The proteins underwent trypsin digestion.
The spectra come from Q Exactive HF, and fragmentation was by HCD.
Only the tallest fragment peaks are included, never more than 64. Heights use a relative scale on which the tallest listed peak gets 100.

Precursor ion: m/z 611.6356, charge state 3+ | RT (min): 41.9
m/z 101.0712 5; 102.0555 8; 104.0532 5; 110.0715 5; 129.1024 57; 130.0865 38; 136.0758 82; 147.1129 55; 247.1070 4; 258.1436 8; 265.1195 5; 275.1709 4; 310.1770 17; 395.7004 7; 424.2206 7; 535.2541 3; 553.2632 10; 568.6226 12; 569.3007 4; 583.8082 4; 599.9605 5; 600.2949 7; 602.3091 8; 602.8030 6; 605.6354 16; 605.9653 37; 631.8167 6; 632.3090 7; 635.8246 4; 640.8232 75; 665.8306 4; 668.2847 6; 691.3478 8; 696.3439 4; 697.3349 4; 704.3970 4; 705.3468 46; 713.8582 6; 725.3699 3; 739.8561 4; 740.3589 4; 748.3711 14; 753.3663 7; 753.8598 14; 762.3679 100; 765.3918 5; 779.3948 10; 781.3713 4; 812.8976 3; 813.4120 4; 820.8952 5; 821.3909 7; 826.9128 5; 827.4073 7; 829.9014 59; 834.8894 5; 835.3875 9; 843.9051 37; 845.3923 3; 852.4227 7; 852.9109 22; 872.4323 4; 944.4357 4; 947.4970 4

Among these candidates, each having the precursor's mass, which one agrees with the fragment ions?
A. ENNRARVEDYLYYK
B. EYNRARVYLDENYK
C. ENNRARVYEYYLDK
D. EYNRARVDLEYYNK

Chosen: B (EYNRARVYLDENYK).

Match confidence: near certain
Annotation: y1 (147.11); y2 (310.18); y3 (424.22); y4 (553.26); y5 (668.28); y6 (781.37); y7 (944.44); y10++ (635.82); y13++ (852.42); y13+++ (568.62); b6++ (395.70); b10++ (640.82); b11++ (705.35); b12++ (762.37); b13++ (843.91); y1-H2O (129.10); y1-NH3 (130.09); y4-H2O (535.25); b7-NH3 (872.43); b10-H2O++ (631.82); b10-NH3++ (632.31); b11-H2O++ (696.34); b12-H2O++ (753.37); b12-NH3++ (753.86); b13-H2O++ (834.89); b13-NH3++ (835.39); a1 (102.06); a2 (265.12); prec-H2O+++ (605.64); prec-NH3+++ (605.97); Y immonium (136.08)